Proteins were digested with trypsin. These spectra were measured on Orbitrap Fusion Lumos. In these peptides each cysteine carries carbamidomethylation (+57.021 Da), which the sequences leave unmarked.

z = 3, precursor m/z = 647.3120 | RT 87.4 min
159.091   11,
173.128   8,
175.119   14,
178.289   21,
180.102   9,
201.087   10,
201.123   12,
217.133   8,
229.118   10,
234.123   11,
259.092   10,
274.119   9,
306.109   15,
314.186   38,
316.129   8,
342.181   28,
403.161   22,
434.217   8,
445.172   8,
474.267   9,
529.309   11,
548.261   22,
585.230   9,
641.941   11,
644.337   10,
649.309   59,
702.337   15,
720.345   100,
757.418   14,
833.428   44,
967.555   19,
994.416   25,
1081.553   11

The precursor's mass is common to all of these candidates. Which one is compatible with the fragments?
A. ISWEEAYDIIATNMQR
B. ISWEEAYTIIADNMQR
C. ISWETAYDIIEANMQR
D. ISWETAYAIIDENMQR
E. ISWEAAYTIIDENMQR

Answer: A (ISWEEAYDIIATNMQR). Per candidate, the matched b and y ions number 8 for A, 4 for B, 4 for C, 4 for D and 4 for E.

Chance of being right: 0.99
Assigned peaks: 720.345 -> y6, 649.309 -> y5, 833.428 -> y7, 994.416 -> b8, 403.161 -> int(SWE), 548.261 -> y4, 702.337 -> y6-H2O, 175.119 -> y1, 201.123 -> b2, 159.091 -> imm W, 201.087 -> int(EA), 259.092 -> int(EE), 229.118 -> int(DI), 274.119 -> int(SW), 434.217 -> y3, 173.128 -> a2, 445.172 -> int(WEE), 316.129 -> int(WE)